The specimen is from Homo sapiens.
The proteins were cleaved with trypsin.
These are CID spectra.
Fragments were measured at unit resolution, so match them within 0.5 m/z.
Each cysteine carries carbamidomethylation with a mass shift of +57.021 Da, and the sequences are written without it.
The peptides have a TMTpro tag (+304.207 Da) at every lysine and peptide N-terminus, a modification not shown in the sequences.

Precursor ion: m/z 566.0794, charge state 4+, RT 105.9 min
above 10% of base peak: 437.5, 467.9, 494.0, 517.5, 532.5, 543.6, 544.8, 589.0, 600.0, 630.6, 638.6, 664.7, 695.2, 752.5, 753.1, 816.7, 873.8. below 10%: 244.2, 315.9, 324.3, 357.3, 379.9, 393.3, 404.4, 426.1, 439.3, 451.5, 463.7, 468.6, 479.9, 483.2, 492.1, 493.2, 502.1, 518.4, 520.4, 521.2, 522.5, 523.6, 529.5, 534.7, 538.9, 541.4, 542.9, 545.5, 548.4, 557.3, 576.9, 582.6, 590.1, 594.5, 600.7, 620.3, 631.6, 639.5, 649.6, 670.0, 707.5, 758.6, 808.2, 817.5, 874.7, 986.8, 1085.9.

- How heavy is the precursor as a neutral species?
  Using (m/z − 1.00728) × 4, the mass is 2260.288 Da.

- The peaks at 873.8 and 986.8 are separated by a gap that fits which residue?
  The two peaks differ by 113.0; this matches leucine or isoleucine (L/I), residue mass 113.1.

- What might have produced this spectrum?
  {"VLIQDLVLEGDLSHIHR": 0.99}

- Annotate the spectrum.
  - 315.9: b3++
- 404.4: b1
- 437.5: b5++
- 467.9: y8++
- 494.0: b6++
- 517.5: b2
- 518.4: b2 13C
- 532.5: y9++
- 538.9: y14-H2O+++
- 543.6: b7++
- 544.8: y14+++
- 589.0: y10++
- 600.0: b8++
- 630.6: b3
- 631.6: b3 13C
- 638.6: y11++
- 649.6: y5
- 664.7: b9++
- 695.2: y12++
- 752.5: y13++
- 758.6: b4
- 816.7: y14++
- 873.8: b5
- 874.7: b5 13C
- 986.8: b6
- 1085.9: b7

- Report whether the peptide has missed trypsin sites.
  No, none.